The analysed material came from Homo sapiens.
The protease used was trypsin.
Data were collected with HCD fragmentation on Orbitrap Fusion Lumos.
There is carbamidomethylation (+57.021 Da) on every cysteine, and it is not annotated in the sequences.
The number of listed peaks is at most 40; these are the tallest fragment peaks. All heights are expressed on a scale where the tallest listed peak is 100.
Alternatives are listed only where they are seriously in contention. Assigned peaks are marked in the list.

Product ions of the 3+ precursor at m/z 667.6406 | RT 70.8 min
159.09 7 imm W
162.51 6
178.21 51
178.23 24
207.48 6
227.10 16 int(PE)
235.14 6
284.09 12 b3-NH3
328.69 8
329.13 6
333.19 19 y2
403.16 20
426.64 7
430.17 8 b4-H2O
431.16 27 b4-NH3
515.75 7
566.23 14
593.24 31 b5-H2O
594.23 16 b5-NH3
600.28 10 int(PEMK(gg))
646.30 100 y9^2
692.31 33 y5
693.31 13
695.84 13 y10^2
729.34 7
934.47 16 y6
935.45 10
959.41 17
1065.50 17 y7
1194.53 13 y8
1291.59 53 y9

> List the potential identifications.
1. QGDFYVPEMK(gg)ETEWK (0.99)

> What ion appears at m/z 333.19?
m/z 333.19 is due to y2, that is, the last 2 residues (WK), charge 1+.

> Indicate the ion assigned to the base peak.
The identity of the m/z 646.30 peak is y9^2: the last 9 residues (PEMKETEWK), charge 2+.

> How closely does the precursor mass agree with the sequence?
A theoretical m/z of 667.6401 puts the error at +0.7 ppm.

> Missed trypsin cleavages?
No missed cleavages.